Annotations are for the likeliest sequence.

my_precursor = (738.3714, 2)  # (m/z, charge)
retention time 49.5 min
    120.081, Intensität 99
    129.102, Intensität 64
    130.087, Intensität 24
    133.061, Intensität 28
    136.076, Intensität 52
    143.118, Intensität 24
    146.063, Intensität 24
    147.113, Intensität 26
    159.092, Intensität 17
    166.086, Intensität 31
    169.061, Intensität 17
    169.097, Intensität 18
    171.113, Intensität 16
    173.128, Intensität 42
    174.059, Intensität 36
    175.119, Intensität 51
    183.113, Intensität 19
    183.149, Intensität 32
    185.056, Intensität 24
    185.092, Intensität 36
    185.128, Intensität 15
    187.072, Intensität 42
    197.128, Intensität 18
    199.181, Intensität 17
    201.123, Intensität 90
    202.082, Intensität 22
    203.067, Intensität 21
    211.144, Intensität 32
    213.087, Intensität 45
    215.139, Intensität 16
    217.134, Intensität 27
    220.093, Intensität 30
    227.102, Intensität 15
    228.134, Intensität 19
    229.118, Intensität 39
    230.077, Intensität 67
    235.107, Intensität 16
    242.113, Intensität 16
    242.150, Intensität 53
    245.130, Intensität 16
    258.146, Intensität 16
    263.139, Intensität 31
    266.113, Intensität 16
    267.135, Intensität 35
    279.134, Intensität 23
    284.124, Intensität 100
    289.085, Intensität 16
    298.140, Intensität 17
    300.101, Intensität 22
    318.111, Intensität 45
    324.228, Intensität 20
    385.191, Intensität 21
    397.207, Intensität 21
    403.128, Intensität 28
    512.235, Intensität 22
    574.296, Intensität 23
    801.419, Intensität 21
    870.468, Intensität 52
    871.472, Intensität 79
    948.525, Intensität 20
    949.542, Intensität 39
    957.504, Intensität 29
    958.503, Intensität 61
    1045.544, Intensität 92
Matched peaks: 120.08 is immonium F | 169.06 is b2-H2O | 175.12 is y1 | 187.07 is b2 | 300.10 is b3-H2O | 318.11 is b3 | 574.30 is y5 | 801.42 is y7 | 1045.54 is y9
Assignment: EGMLPFNLAEAQR
ID confidence: very high
Molecular formula: C64H102N18O20S; Precursor mass error: +3.0 ppm; Bonds covered: 6 of 12; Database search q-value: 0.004; From protein: Electrogenic aspartate/glutamate antiporter SLC25A13, mitochondrial (Slc25a13, Q9QXX4); Location: 298-310; Organism: Mus musculus; Specificity: one end was not made by the enzyme

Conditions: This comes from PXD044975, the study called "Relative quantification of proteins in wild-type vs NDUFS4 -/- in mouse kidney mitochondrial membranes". Sample species: Mus musculus. The sample: material: kidney mitochondrial membranes; genotype: Ndufs4 knockout (-/-); health: Leigh syndrome model; time: age 4-5 weeks. Proteolysis: trypsin. Fragmentation by HCD; spectra measured on Q Exactive HF.